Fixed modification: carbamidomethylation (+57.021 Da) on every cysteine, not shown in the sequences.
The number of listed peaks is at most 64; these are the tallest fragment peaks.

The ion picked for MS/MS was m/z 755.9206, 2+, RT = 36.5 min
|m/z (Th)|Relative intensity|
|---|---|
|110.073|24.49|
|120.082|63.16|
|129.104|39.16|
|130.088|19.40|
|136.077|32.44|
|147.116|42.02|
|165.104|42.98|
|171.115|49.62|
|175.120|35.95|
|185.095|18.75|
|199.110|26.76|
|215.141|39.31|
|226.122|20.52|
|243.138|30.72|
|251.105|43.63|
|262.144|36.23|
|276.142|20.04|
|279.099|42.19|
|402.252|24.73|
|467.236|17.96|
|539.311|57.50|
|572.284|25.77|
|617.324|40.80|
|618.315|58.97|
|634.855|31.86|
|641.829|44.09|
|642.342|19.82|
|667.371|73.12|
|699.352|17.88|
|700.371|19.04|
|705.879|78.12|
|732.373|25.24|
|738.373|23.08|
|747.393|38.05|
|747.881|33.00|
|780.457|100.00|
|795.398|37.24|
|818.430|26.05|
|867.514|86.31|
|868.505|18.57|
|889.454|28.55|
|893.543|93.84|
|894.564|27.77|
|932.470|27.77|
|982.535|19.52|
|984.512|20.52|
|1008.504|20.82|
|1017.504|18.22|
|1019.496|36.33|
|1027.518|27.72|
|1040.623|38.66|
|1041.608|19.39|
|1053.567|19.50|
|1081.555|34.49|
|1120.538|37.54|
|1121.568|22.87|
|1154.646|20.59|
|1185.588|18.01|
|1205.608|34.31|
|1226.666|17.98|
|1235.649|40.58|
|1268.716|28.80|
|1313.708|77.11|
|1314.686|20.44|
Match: LENNFLLQHNIR
Probability correct: 99%
Monoisotopic mass: 1509.8052 Da | Error: +14.2 ppm | Cleavages seen: 7 of 11 | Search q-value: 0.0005 | Protein: Signal transducer and activator of transcription 1-alpha/beta (STAT1, P42224) | Species: Homo sapiens | Peptide ends: one end was not made by the enzyme
Peaks accounted for: 780.457 is y6, 893.543 is y7, 667.371 is y5, 120.082 is Imm-F, 539.311 is y4, 215.141 is a2, 175.120 is y1, 634.855 is y10²⁺, 243.138 is b2, 402.252 is y3, 110.073 is Imm-H

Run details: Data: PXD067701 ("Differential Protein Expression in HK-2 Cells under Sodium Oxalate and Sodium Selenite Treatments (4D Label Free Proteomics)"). The biological source of the sample is Homo sapiens. The sample: strain: HK-2; material: cells. The enzyme used for digestion was trypsin. Run on Q Exactive, fragmented with HCD.